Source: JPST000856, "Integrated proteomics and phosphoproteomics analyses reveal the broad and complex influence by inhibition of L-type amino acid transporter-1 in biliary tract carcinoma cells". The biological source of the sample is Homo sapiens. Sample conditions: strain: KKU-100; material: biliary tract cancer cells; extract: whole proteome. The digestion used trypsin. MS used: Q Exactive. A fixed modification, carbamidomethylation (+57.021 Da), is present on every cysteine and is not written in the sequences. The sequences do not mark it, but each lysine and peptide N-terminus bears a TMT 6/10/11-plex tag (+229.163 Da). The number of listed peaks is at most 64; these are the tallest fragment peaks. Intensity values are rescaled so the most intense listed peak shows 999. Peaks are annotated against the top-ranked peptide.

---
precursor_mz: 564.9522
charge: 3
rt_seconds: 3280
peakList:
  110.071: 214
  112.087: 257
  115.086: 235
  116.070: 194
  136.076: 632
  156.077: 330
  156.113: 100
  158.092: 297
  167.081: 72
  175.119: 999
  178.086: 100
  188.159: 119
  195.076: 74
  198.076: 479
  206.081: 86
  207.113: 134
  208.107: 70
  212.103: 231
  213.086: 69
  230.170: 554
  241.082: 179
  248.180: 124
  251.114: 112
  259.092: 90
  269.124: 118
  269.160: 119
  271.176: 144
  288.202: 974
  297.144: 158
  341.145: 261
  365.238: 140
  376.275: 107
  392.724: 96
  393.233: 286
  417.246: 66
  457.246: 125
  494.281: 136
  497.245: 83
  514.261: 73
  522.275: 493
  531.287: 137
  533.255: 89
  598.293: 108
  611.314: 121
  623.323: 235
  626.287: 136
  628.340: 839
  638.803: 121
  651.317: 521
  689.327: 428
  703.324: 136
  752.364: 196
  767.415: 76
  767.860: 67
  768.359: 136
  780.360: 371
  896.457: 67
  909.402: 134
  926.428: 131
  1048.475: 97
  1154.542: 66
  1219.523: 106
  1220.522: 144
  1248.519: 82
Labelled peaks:
y1 +R: 175.12
y2 +I: 288.20
y3 +E: 417.25
y4 +N: 531.29
y5 +P: 628.34
y6²⁺ +R: 392.72
y7²⁺ +E: 457.25
b1 +Y: 393.23
b2 +E: 522.28
b3 +E: 651.32
b4 +E: 780.36
b5 +E: 909.40
b6²⁺ +R: 533.26
b8²⁺ +PN: 638.80
b9²⁺ +E: 703.32
y1-NH3: 158.09
y2-NH3: 271.18
y4-NH3: 514.26
y5-NH3: 611.31
y6-NH3: 767.42
y7-NH3: 896.46
y9-NH3: 1154.54
b6-NH3: 1048.48
a1: 365.24
a2: 494.28
a3: 623.32
a4: 752.36
internal-PN: 212.10
internal-EE-H2O: 241.08
internal-EE: 259.09
internal-PNE: 341.15
internal-ERPN: 497.25
immonium R-NH3: 112.09
immonium Y: 136.08
intact tag: 230.17
Candidate peptides: {"YEEEERPNEIR": "99%"}
Mods: only the fixed ones
Monoisotopic mass: 1691.8318 Da
Mass error: +1.8 ppm
Share of listed intensity explained: 68%
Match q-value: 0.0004
Source protein: CXADR-like membrane protein (CLMP, Q9H6B4)
Position in protein: 264-274
Taxon: Homo sapiens
Neutral mass: 1691.835 Da
Stretches of unproven order: none